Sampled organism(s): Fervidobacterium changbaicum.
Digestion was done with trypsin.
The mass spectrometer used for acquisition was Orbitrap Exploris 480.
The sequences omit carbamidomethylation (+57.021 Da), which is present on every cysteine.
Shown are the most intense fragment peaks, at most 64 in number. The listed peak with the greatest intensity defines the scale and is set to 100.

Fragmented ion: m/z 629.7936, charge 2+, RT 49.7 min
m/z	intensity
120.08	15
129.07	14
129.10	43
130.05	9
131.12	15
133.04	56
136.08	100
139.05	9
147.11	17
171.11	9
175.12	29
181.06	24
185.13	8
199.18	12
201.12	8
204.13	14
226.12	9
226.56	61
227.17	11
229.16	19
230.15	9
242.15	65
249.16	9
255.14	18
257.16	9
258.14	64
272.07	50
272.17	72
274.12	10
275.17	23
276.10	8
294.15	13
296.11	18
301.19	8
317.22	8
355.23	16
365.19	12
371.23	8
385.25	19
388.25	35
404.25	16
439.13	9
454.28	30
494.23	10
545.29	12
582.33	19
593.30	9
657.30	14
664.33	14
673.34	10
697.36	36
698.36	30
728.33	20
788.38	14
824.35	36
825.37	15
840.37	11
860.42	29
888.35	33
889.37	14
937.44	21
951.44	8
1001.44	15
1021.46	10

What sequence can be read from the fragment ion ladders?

Since the precursor at m/z 629.7936 has charge 2+, its neutral mass is 1257.573 Da.

y series | from C-terminus | start H2O + H+ (19.018):
y1 147.11: +128.09 = K
y2 294.15: +147.04 = M(+15.99)
y3 365.19: +71.04 = A
y4 494.23: +129.04 = E
y5 657.30: +163.07 = Y
y6 728.33: +71.03 = A
y7 888.35: +160.02 = C(+57.02)
y8 1001.44: +113.09 = L/I
Intact peptide (MH+) less the final y ion: 257.14 = a gap (could be E + K, or R + T, in either order)

From the N-terminus, the b series, with one proton (1.007) as its origin:
b? 258.14: +257.13 = a gap (could be A + W, or E + K, or R + T, in either order)
b? 371.23: +113.09 = L/I

That gives [257.13]LCAYEAM[+15.9949]K; these steps do not settle the rest. I and L are not distinguished.

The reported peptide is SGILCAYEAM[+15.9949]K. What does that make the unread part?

SGI weighs 257.138, for the gap of 257.13.
The whole peptide comes to 1257.573 Da, against 1257.573 measured.

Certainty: 0.99
Matched peaks:
147.11	y1
294.15	y2
365.19	y3
494.23	y4
657.30	y5
728.33	y6
888.35	y7
1001.44	y8
258.14	b3
371.23	b4
129.10	y1-H2O
301.19	y3-CH4SO
664.33	y6-CH4SO
824.35	y7-CH4SO
937.44	y8-CH4SO
230.15	a3
133.04	immonium C(cam)
136.08	immonium Y